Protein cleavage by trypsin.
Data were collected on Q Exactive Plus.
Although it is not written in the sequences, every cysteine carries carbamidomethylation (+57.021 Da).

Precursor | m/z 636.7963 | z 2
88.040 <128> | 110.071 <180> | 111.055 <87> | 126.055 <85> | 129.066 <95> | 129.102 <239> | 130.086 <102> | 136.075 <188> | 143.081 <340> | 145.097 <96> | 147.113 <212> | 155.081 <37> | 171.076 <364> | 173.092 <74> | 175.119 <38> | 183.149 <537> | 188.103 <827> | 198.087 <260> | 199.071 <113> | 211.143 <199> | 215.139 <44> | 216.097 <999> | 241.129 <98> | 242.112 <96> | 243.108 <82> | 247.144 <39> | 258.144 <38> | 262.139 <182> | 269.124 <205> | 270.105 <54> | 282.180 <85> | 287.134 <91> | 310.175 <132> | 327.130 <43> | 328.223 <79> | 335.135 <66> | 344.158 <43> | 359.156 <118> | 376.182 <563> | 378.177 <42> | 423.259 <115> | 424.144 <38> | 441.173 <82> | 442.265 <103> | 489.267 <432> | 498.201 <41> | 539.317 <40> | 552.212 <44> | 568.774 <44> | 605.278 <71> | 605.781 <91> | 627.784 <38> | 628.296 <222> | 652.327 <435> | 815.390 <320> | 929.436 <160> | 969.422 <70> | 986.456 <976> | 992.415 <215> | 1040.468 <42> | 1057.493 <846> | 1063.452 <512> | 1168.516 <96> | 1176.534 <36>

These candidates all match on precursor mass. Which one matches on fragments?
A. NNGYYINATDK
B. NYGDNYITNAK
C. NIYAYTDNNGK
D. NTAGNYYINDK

D - NTAGNYYINDK.

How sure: 99%
Assignments:
  88.04 imm. D
  129.07 internal-AG
  129.10 y1-18
  130.09 y1-17
  136.08 imm. Y
  145.10 internal-TA-28
  147.11 y1
  155.08 internal-TA-18
  173.09 internal-TA
  188.10 a2
  198.09 b2-18
  199.07 b2-17
  216.10 b2
  243.11 internal-AGN
  262.14 y2
  269.12 b3-18
  270.11 b3-17
  287.13 b3
  327.13 b4-17
  335.14 internal-GNY
  344.16 b4
  359.16 y3-17
  376.18 y3
  441.17 b5-17
  489.27 y4
  498.20 internal-GNYY
  627.78 precursor-18(2+)
  652.33 y5
  815.39 y6
  929.44 y7
  969.42 y8-17
  986.46 y8
  1040.47 y9-17
  1057.49 y9